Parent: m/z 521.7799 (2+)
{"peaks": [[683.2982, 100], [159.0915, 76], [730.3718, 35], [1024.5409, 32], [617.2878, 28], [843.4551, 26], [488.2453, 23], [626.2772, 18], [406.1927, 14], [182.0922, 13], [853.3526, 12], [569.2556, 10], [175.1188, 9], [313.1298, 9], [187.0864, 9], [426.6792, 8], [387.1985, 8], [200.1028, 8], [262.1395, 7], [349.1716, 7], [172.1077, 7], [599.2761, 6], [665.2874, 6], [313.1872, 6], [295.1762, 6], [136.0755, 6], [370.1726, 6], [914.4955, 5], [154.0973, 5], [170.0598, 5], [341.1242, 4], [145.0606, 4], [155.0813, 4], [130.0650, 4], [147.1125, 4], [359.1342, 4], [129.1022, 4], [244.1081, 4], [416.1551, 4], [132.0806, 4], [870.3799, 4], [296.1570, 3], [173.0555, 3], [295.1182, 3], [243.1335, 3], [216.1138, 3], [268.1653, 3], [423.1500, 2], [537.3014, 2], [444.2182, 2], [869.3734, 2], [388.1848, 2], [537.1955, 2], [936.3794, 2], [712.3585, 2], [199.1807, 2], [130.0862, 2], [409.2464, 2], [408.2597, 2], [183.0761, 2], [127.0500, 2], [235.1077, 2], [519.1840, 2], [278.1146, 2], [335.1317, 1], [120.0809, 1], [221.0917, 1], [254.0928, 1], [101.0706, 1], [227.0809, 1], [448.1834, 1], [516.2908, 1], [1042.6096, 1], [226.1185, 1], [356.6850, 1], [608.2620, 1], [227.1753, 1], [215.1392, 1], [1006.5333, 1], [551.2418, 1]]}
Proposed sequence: QAILETPDR
Assignment confidence: near certain
Lower-ranked matches: none
Mods: none; Molecular formula: C44H75N13O16; Calculated monoisotopic mass: 1041.5455 Da; Precursor mass error: -0.2 ppm; Backbone bonds with an ion: 7 of 8; Precursor neutral mass: 1041.545 Da; Stretches of unproven order: P7-D8
Annotation:
101.0706	a1
172.1077	a2
175.1188	y1
182.0922	b2-H2O
183.0761	b2-NH3
200.1028	b2
295.1762	b3-H2O
296.1570	b3-NH3
313.1872	b3
356.6850	y6-H2O²⁺
370.1726	y3-NH3
387.1985	y3
408.2597	b4-H2O
409.2464	b4-NH3
488.2453	y4
537.3014	b5-H2O
599.2761	y5-H2O
617.2878	y5
712.3585	y6-H2O
730.3718	y6
843.4551	y7
914.4955	y8

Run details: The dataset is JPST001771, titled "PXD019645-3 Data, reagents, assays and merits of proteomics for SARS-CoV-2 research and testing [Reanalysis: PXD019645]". Sample conditions: material: cells. The enzyme used for digestion was trypsin. The measurements were made on Orbitrap Fusion Lumos.